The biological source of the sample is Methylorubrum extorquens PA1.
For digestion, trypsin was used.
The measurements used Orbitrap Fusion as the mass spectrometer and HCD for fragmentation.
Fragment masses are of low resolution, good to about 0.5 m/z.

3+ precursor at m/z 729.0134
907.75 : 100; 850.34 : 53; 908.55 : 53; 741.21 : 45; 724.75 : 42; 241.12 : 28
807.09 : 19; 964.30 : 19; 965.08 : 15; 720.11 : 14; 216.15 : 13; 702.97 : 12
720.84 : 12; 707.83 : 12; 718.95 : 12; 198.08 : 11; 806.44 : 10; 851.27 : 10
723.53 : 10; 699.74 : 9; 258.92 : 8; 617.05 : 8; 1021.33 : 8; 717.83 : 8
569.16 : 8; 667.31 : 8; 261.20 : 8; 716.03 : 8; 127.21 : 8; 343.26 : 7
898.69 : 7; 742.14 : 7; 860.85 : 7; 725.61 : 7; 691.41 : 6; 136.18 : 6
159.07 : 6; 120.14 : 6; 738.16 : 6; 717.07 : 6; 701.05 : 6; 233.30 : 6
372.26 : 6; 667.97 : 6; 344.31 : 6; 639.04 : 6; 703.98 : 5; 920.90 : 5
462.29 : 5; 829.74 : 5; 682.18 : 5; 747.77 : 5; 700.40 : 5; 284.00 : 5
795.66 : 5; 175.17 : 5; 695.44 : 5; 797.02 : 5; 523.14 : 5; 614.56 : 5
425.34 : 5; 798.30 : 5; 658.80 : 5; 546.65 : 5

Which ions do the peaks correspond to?
y1 +R = 175.17, y10 2+ = 617.05, y11 2+ +T = 667.31, y12 2+ +F = 741.21, y13 2+ +M = 806.44, y14 2+ +S = 850.34, y15 2+ +D = 907.75, y16 2+ +L = 964.30, y17 2+ +N = 1021.33, b2 +(carb)-TN = 258.92, b3 +L = 372.26, y6-H2O = 700.40, b2-H2O = 241.12, imm. F = 120.14

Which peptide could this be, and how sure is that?
(carb)-TNLDSMFTC(cam)TRPLIEGMR
Match probability: 85%
Next best: n/a

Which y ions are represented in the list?
y1, y10, y11, y12, y13, y14, y15, y16 and y17.

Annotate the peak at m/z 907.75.
m/z 907.75 represents y15 2+, namely the last 15 residues (DSMFTCTRPLIEGMR), charge 2+.

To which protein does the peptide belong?
Acetoacetyl-CoA reductase (phaB, Q9API9), residues 107 to 124 (other genes whose proteins hold it: 1).